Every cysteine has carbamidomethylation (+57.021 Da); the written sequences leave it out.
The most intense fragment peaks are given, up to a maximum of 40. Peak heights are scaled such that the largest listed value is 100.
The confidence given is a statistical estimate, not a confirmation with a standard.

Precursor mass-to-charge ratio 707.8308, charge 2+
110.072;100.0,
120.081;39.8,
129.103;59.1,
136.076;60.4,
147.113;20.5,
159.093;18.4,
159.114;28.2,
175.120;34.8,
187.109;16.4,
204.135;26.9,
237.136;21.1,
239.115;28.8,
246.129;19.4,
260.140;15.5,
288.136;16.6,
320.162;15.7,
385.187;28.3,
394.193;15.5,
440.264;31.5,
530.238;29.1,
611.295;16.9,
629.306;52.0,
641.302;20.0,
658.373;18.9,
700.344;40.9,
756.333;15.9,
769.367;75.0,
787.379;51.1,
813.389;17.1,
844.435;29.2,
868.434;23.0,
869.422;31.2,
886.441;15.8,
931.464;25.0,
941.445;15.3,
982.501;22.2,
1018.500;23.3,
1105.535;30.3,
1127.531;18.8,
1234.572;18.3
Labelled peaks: [(175.120, "y1 +R"), (813.389, "y7"), (941.445, "y8 +Q"), (1127.531, "y9 +W"), (288.136, "b2 +TW"), (260.140, "a2"), (110.072, "H immonium"), (159.093, "W immonium")]
Call: TWWQSAEDVHR (90%)
Organism: Homo sapiens
Observed mass: 1413.647 Da

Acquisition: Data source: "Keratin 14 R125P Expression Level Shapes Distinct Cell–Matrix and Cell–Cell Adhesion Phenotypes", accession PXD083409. The sample material stems from Homo sapiens. Conditions of this sample: material: integrin adhesion complexes from keratinocytes; time: 72 h culture; extract: DTBP-crosslinked integrin adhesion complex isolation, in-gel trypsin digestion. Protease for the digest: trypsin. MS/MS acquired on Q Exactive HF.